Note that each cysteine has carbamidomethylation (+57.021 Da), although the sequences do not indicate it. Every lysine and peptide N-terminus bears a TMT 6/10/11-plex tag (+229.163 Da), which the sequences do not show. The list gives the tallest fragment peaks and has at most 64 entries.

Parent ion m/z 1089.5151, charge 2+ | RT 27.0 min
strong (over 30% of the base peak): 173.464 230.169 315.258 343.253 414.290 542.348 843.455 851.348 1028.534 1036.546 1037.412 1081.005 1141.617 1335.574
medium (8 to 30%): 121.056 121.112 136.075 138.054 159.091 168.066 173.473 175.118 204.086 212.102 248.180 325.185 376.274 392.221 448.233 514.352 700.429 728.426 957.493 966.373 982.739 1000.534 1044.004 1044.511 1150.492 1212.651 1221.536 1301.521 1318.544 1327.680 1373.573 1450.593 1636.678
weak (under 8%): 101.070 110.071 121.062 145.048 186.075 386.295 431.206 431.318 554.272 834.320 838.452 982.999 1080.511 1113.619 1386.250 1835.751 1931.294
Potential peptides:
* LAQWDNAIADCNECLR	0.99
Mods: only the fixed ones; Molecular formula: C88[13C]4H145N26[15N]O30S2; Monoisotopic mass: 2177.0197 Da; Precursor mass error: -1.8 ppm; Matched intensity: 73%; Bond coverage: 12 of 15; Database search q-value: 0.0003; Source protein: E3 ubiquitin-protein ligase CHIP (CTHT_0036200, G0S7A9); Position in protein: 51-66
Peak assignments:
m/z 851.35: y6
m/z 230.17: intact tag
m/z 343.25: b1
m/z 542.35: b3
m/z 1335.57: y11
m/z 843.46: b5
m/z 1081.01: prec-NH3++
m/z 414.29: b2
m/z 1037.41: y8
m/z 1141.62: b8
m/z 1028.53: b7
m/z 315.26: a1
m/z 175.12: y1
m/z 1450.59: y12
m/z 1327.68: b10
m/z 957.49: b6
m/z 1636.68: y13
m/z 448.23: y3
m/z 1150.49: y9
m/z 1221.54: y10
m/z 966.37: y7
m/z 1212.65: b9
m/z 728.43: b4
m/z 514.35: a3
m/z 700.43: a4
m/z 1000.53: a7
m/z 159.09: imm(W)
m/z 1318.54: y11-NH3
m/z 1080.51: prec-H2O++
m/z 386.30: a2
m/z 834.32: y6-NH3
m/z 431.21: y3-NH3
m/z 101.07: imm(Q)
m/z 1113.62: a8

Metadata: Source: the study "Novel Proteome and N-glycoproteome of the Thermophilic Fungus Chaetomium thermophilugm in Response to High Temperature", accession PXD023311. This one is from Thermochaetoides thermophila. Conditions of this sample: strain: CGMCC 3.17990; material: mycelium; medium: CCM medium; time: 3 days growth; temperature: 30, 50 and 55 °C mixed in one TMT set; fraction: 12. Proteins were cut into peptides with trypsin. Acquisition: HCD on Q Exactive Plus.